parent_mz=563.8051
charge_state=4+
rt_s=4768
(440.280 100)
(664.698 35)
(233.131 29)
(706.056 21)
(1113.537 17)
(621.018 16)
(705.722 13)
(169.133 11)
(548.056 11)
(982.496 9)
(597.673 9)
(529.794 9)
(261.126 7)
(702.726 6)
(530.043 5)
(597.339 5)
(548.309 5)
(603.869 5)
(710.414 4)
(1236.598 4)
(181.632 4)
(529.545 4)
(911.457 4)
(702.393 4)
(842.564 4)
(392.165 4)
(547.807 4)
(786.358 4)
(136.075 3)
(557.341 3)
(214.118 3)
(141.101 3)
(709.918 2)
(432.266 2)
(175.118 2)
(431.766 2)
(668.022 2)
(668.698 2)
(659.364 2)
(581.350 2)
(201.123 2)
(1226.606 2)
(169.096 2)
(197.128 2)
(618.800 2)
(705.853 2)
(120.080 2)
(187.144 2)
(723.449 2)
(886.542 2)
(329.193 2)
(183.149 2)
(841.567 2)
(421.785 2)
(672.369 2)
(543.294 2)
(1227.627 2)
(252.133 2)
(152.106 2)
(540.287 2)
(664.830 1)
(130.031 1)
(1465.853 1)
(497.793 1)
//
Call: M[Oxidation]IMATNRPDVLDPALLRPGR 0.98
Molecular formula: C96H166N30O28S2 | Intensity explained: 57% | Stretches of unproven order: T5-D9, V10-L11, P13-R17, P18-G19
Annotation:
int(PA-CO): 141.101
int(PA): 169.096
y1: 175.118
b2-CH4SO: 197.128
a2: 233.131
b2: 261.126
y3: 329.193
b3: 392.165
y8-NH3^2+: 431.766
y8-NH3^2+ 13C: 432.266
y8^2+: 440.280
y9^2+: 497.793
precursor-CH4SO^4+: 547.807
y5-NH3: 581.350
y16^3+: 597.339
y16^3+ 13C: 597.673
y11^2+: 603.869
y17^3+: 621.018
y18^3+: 664.698
y19^3+: 702.393
y19^3+ 13C: 702.726

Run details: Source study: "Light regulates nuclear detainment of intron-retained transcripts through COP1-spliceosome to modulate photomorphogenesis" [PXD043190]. Taxonomy: Arabidopsis thaliana. The digesting enzyme was trypsin. MS/MS on Orbitrap Fusion, fragmentation by HCD.